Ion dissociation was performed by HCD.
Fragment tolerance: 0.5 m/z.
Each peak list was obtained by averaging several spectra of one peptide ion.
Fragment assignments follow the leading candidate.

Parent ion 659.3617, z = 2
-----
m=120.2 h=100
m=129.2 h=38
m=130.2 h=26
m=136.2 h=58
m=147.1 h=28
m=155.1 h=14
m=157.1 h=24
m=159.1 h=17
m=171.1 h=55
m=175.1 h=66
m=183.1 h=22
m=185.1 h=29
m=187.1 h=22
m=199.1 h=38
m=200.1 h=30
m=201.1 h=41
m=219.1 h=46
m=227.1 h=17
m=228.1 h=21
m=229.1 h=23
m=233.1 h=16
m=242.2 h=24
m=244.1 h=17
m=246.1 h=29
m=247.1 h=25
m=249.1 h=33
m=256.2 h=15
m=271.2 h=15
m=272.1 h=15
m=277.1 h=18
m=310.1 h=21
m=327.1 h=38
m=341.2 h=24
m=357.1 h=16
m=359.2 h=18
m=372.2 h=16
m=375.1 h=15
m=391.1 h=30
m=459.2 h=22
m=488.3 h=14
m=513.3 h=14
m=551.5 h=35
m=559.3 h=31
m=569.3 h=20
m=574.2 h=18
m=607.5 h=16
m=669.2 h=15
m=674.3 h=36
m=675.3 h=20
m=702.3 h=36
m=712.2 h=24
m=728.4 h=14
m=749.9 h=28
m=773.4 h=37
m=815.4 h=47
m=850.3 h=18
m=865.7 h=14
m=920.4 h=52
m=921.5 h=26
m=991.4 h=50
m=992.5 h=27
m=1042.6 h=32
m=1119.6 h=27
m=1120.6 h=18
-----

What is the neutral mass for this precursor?
Result 1316.709 Da; calc: (m/z − 1.00728) × 2.

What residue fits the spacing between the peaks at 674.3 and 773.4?
Observed 99.1, residue mass 99.1, matched to valine (V).

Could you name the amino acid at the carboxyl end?
Residue: arginine (R).

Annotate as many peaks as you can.
120.2  immonium F
157.1  y1-18
171.1  a2
175.1  y1
199.1  b2
228.1  y2-18
229.1  y2-17
246.1  y2
310.1  b3-17
327.1  b3
357.1  y3-18
375.1  y3
488.3  y4
559.3  y5
674.3  y6
675.3  y6 13C
773.4  y7
920.4  y8
921.5  y8 13C
991.4  y9
992.5  y9 13C
1119.6  y10
1120.6  y10 13C

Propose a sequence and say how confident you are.
VVQAFVDALEAR
Confidence: 0.99